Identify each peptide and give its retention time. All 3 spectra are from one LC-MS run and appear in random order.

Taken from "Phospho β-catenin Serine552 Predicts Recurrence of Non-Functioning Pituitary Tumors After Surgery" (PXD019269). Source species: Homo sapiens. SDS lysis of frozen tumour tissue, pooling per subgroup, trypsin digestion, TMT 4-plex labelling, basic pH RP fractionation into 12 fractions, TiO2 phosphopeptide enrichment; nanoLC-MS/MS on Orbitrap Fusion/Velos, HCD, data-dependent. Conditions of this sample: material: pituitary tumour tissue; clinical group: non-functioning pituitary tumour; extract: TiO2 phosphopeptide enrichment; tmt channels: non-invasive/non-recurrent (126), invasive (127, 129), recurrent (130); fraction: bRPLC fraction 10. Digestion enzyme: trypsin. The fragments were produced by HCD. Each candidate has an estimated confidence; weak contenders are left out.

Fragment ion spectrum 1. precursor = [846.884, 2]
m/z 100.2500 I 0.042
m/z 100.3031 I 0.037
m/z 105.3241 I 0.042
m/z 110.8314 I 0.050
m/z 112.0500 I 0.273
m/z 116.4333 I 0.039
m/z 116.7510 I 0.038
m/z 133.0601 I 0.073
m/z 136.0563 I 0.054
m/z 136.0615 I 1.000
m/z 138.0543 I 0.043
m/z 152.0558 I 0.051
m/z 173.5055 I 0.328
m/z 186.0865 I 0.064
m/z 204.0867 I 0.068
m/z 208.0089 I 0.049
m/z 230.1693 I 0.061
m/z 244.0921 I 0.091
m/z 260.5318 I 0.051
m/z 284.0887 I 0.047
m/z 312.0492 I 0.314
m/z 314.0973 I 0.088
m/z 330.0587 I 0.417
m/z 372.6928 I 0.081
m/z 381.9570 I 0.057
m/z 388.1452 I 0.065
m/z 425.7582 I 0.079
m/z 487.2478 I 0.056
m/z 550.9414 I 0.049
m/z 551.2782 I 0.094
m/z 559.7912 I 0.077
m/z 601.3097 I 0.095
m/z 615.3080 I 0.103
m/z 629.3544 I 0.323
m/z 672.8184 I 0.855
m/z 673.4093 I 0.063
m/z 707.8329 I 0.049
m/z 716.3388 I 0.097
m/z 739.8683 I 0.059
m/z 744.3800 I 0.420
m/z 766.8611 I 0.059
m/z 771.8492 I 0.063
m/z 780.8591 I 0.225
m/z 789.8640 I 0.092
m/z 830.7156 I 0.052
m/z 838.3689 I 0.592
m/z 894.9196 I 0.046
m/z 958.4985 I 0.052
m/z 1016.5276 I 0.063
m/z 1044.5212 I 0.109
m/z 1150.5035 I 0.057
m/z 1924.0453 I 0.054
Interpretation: (+229.16)-RQDDATGAGQDSEN (confident)
Identified fragments: 672.8184 is b11 2+, 838.3689 is precursor-NH3 2+, 744.3800 is b4, 629.3544 is b3, 780.8591 is b13 2+, 1044.5212 is b8, 615.3080 is b10 2+, 716.3388 is b12 2+, 551.2782 is b9 2+, 244.0921 is y2-H2O, 133.0601 is y1, 388.1452 is GQDS internal, 186.0865 is GQ internal, 771.8492 is b13-H2O 2+, 1016.5276 is a8, 230.1693 is cleaved tag, 487.2478 is b7 2+, 707.8329 is b12-NH3 2+
Elution time: 9.4 minutes

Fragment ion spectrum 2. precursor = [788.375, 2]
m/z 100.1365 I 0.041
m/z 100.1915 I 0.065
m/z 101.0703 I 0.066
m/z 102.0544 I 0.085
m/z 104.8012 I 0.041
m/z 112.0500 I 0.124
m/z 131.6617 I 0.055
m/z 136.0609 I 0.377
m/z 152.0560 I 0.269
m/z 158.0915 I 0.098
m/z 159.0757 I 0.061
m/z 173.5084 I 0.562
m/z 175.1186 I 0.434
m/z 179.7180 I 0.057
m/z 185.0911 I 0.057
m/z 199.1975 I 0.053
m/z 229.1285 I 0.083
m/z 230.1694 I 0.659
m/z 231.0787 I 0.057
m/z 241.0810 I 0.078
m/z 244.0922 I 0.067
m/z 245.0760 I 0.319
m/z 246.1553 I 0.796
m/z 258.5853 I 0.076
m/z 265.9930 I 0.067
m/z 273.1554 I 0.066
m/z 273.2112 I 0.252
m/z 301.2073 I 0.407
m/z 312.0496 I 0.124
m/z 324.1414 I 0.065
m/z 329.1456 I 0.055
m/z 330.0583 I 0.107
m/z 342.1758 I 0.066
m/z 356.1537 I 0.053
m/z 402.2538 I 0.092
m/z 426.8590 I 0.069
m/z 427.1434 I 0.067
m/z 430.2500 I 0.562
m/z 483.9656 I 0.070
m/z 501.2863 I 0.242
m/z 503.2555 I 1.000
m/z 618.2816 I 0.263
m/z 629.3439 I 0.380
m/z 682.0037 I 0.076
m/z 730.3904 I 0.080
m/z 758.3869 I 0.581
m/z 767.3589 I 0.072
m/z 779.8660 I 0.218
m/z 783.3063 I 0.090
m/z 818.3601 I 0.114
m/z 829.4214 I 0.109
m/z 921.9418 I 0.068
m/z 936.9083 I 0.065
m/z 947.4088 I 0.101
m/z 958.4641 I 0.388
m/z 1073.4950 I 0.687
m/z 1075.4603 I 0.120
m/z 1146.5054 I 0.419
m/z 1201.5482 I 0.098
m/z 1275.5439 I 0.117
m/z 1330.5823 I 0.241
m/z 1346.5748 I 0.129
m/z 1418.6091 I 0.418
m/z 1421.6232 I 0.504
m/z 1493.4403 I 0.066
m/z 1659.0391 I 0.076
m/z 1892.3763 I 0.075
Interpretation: (+229.16)-AEAQEAEDQQ(+0.98)AR (probable)
Identified fragments: 503.2555 is y4, 246.1553 is y2, 1073.4950 is b8, 230.1694 is cleaved tag, 758.3869 is b5, 430.2500 is b2, 175.1186 is y1, 1146.5054 is y10, 301.2073 is b1, 958.4641 is b7, 629.3439 is b4, 245.0760 is ED internal, 618.2816 is y5, 273.2112 is a1, 501.2863 is b3, 1330.5823 is b10, 779.8660 is precursor-NH3 2+, 1075.4603 is y9, 1275.5439 is y11, 818.3601 is y7, 829.4214 is b6, 947.4088 is y8, 1201.5482 is b9, 158.0915 is y1-NH3, 402.2538 is a2, 102.0544 is immonium E, 229.1285 is y2-NH3, 730.3904 is a5, 244.0922 is DQ internal, 101.0703 is immonium Q, 329.1456 is EAQ internal
Elution time: 15.5 minutes

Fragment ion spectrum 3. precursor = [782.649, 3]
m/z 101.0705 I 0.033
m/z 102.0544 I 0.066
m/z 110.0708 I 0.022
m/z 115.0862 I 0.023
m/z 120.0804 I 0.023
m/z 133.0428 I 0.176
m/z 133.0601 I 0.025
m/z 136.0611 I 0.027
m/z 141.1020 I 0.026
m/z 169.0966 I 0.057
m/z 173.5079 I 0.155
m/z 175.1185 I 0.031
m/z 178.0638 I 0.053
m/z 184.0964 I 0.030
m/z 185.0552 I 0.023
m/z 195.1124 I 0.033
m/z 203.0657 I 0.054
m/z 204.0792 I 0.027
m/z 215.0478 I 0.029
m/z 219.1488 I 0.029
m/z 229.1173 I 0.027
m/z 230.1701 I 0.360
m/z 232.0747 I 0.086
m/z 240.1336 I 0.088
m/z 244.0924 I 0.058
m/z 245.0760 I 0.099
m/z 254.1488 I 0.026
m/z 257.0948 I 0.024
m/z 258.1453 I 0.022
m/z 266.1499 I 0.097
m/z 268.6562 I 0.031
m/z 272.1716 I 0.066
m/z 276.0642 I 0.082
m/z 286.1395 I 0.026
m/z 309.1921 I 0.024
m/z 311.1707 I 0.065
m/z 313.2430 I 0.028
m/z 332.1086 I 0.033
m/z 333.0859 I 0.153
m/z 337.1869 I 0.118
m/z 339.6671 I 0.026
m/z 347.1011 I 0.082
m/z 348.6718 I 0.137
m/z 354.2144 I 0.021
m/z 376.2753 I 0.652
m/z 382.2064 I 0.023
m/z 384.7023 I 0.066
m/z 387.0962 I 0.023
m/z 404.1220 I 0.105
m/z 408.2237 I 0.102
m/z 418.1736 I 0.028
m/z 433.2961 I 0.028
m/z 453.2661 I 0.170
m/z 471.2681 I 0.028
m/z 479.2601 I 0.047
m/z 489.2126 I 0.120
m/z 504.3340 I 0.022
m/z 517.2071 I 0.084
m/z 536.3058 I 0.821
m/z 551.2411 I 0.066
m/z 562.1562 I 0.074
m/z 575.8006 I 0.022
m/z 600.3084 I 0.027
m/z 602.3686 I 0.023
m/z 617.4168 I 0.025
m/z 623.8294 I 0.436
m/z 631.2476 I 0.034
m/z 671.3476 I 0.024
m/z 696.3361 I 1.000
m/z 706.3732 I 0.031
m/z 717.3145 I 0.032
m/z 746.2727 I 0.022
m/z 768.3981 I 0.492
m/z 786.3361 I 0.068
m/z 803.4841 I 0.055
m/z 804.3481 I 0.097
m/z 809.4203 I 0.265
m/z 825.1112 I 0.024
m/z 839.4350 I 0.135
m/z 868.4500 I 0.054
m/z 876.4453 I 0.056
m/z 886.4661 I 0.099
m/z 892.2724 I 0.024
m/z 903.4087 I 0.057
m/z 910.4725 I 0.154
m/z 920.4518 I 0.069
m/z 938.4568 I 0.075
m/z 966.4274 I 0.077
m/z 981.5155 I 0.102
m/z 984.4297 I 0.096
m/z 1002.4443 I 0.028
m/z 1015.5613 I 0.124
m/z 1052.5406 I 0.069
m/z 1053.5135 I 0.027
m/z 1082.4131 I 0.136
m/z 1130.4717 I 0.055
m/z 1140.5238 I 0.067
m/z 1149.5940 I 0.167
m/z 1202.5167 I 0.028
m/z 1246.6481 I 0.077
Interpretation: AC(+57.02)DGINDC(+57.02)GDQSDELC(+57.02)C(+57.02)K(+229.16) (confident)
Identified fragments: 696.3361 is y3, 536.3058 is y2, 376.2753 is y1, 230.1701 is cleaved tag, 809.4203 is y4, 133.0428 is immonium C(cam), 333.0859 is C(+57.02)DG internal, 348.6718 is y3 2+, 489.2126 is a5, 404.1220 is b4, 232.0747 is b2, 517.2071 is b5, 347.1011 is b3, 938.4568 is y5, 920.4518 is y5-H2O, 1140.5238 is y7, 102.0544 is immonium E, 631.2476 is b6, 332.1086 is SDE internal, 101.0705 is immonium Q, 268.6562 is y2 2+, 204.0792 is a2, 286.1395 is DGI internal, 746.2727 is b7
Elution time: 29.3 minutes